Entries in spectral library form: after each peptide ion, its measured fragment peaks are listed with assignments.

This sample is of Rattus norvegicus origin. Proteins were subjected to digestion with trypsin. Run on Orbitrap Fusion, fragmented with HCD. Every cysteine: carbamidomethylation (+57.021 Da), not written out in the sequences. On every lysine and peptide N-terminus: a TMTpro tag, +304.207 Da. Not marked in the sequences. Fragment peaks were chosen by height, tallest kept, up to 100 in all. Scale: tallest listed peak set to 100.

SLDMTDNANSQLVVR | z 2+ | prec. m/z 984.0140
1000.552; 100 "y9",
620.357; 57 "b3",
1347.667; 53 "y12",
175.119; 49 "y1",
392.246; 40 "b1",
1811.899; 36,
1806.882; 34,
173.500; 28,
1810.895; 28,
576.779; 25,
230.170; 25,
610.862; 23,
1805.884; 23,
967.472; 21 "b6",
1809.889; 21,
751.398; 20 "b4",
1216.628; 18 "y11",
305.214; 17 "intact tag",
975.503; 16 "prec-NH3++",
505.330; 15 "b2",
1115.580; 13 "y10",
886.511; 13 "y8",
1152.553; 12 "b8",
233.180; 12,
852.445; 12 "b5",
1462.695; 12 "y13",
373.255; 12 "y3",
451.320; 11,
1081.514; 11 "b7",
1794.879; 10,
701.430; 10 "y6",
486.340; 10 "y4",
274.187; 9 "y2",
677.317; 9,
614.398; 9 "y5",
1575.777; 8 "y14",
1792.881; 8,
1662.810; 7,
257.161; 7 "y2-NH3",
975.005; 7 "prec-H2O++",
487.262; 7,
1788.865; 7,
158.092; 7 "y1-NH3",
798.447; 6 "y7-NH3",
668.311; 6,
477.336; 6 "a2",
364.251; 6 "a1",
668.804; 6,
474.265; 6,
216.098; 6 "int(SQ)",
524.789; 6,
815.473; 6 "y7",
1791.869; 5,
1737.851; 5,
567.346; 5,
855.384; 5,
1066.601; 4,
961.997; 4,
595.824; 4,
532.255; 4,
475.233; 4,
468.279; 4,
374.236; 4,
384.151; 4,
417.722; 4,
202.082; 4 "int(NS)",
174.153; 4,
157.108; 4 "y1-H2O",
1353.624; 4 "b10",
387.162; 4 "int(NANS)",
548.374; 4,
229.118; 3 "int(LD)",
1190.645; 3,
376.203; 3,
322.240; 3,
242.149; 3 "int(QL)",
232.177; 3,
681.364; 3,
872.351; 3,
661.326; 3,
541.260; 3,
850.936; 3,
1787.872; 3,
1129.070; 3,
634.302; 3,
1098.549; 3 "y10-NH3",
806.482; 3,
1266.597; 3 "b9",
136.076; 3,
1393.513; 3,
1257.519; 3,
749.401; 3,
659.801; 3,
1071.417; 3,
330.775; 3,
617.680; 3,
1634.165; 3,
157.097; 3,
775.891; 3,
805.222; 3
Confidence in the match: 99%

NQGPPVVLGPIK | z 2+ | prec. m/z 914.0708
718.478; 100 "y4",
451.320; 84 "y1",
604.337; 80 "b3",
897.511; 55 "b6",
419.257; 54 "b1",
831.562; 54 "y5",
661.457; 54 "y3",
547.316; 53 "b2",
996.580; 46 "b7",
230.170; 43,
173.500; 33,
930.630; 28 "y6",
1109.663; 28 "b8",
1672.014; 26,
1223.805; 25 "y9",
701.390; 24 "b4",
869.516; 23 "a6",
305.214; 21 "intact tag",
519.321; 21 "a2",
1166.684; 17 "b9",
612.406; 13 "y9++",
393.250; 12 "int(PPVV)",
391.262; 10 "a1",
436.284; 10,
905.559; 10 "prec-NH3++",
563.358; 9 "int(PPVVLG)",
294.181; 9 "int(PPV)",
1126.749; 8 "y8",
1280.826; 8 "y10",
770.448; 8 "a5",
351.201; 8 "int(GPPV)",
880.487; 8 "b6-NH3",
506.334; 8 "int(PPVVL)",
1068.685; 7,
979.553; 7 "b7-NH3",
450.271; 7,
388.288; 7,
462.234; 7,
968.586; 6 "a7",
576.342; 5 "a3",
1654.985; 5,
564.404; 5 "y2",
233.180; 5,
798.441; 5 "b5",
173.150; 5,
266.186; 5,
587.311; 4 "b3-NH3",
323.208; 4,
1125.708; 4,
232.177; 4,
1376.819; 4 "b11",
450.317; 4,
348.256; 4,
489.314; 4,
434.240; 4,
296.197; 4 "int(PVV)",
852.491; 4,
841.459; 4,
602.400; 4,
676.445; 4,
322.241; 4,
420.242; 3,
478.338; 3,
1597.977; 3,
197.128; 3 "int(PV)",
365.255; 3,
548.373; 3,
1092.640; 3 "b8-NH3",
449.259; 3,
897.587; 3,
745.498; 3,
155.081; 3 "int(GP)",
700.386; 3,
414.271; 3,
1408.881; 3 "y11",
535.359; 3,
212.139; 3,
725.365; 3,
399.724; 3,
1670.016; 3,
919.596; 3,
561.304; 3,
546.314; 2,
1666.994; 2,
1348.831; 2 "a11",
1391.866; 2 "y11-NH3",
169.133; 2 "int(PV-CO)",
635.330; 2,
248.194; 2,
761.967; 2,
994.643; 2,
1720.892; 2,
717.473; 2,
367.196; 2,
479.262; 2,
1149.656; 2 "b9-NH3",
673.396; 2 "a4",
749.395; 2,
1331.812; 2,
527.356; 2
Confidence in the match: 99%